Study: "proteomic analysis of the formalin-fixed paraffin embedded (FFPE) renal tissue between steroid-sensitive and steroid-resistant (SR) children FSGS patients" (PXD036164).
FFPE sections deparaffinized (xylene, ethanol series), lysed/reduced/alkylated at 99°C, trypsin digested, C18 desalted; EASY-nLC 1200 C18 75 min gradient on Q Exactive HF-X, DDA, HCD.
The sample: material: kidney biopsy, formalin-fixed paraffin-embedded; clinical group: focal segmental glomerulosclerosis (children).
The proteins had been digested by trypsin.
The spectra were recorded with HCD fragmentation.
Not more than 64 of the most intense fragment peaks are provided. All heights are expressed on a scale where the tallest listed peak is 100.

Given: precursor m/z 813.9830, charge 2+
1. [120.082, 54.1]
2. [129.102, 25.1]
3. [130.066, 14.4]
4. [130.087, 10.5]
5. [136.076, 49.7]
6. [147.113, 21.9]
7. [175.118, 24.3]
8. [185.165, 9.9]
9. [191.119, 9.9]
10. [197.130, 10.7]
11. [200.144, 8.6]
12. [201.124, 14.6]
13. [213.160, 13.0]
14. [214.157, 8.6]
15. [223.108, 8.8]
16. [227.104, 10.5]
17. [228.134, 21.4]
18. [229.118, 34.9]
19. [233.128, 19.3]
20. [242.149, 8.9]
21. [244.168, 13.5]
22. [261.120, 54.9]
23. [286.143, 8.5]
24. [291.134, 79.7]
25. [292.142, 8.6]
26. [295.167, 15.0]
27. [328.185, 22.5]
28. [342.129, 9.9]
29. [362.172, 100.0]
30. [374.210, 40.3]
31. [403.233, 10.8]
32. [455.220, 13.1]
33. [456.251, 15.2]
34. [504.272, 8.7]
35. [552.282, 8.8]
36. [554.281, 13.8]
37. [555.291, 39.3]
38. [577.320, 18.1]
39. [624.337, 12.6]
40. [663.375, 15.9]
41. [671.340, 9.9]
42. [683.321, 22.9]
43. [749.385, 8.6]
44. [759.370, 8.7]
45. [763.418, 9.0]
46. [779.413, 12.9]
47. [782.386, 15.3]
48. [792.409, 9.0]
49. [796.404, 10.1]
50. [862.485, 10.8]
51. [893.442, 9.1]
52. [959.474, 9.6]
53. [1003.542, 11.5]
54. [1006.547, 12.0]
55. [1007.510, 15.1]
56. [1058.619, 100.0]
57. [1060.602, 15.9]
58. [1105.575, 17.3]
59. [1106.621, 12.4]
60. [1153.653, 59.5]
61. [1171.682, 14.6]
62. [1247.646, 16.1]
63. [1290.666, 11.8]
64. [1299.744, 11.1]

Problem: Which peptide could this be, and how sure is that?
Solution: DLVQLPVVTSSTIVR
Estimated probability: 99%

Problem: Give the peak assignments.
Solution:
y1 175.12
y7 763.42
y8 862.49
y10 1058.62
y11 1171.68
y12 1299.74
b2 229.12
b3 328.19
b4 456.25
a2 201.12

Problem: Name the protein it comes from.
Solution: Protein transport protein Sec24A (SEC24A, O95486), residues 416 to 430.

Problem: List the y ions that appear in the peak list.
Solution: y1, y7, y8, y10, y11 and y12.